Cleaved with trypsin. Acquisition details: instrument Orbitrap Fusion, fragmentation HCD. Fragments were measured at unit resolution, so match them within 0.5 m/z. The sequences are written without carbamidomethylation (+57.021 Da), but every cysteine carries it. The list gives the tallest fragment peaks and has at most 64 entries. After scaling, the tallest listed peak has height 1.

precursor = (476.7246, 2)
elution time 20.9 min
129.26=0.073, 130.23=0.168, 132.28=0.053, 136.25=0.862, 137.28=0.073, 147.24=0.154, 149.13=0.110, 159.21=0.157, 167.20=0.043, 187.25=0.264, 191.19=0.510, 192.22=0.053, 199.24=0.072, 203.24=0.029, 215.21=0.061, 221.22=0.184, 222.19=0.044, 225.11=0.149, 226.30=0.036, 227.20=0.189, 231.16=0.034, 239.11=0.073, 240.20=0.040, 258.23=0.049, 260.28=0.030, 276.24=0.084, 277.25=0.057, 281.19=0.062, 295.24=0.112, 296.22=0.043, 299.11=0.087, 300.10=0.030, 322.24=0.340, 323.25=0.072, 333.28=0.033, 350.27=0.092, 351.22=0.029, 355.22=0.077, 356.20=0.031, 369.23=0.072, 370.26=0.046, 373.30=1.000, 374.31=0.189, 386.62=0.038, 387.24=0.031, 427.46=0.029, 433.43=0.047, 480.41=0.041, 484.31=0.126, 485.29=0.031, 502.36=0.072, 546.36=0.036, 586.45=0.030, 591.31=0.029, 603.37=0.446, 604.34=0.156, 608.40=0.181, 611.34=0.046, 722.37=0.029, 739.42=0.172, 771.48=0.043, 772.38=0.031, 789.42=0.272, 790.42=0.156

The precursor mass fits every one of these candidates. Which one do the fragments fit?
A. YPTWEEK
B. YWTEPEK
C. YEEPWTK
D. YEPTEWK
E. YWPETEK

B; YWTEPEK.

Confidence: 99%
Interpreted peaks: y1-H2O (129.26) | y1-NH3 (130.23) | y1 (147.24) | Imm-W (159.21) | y2-H2O (258.23) | y2 (276.24) | a2 (322.24) | b2 (350.27) | b2 isotope (351.22) | y3 (373.30) | y3 isotope (374.31) | y4-H2O (484.31) | y4 (502.36) | y5 (603.37) | y5 isotope (604.34) | y6-H2O (771.48) | y6 (789.42) | y6 isotope (790.42)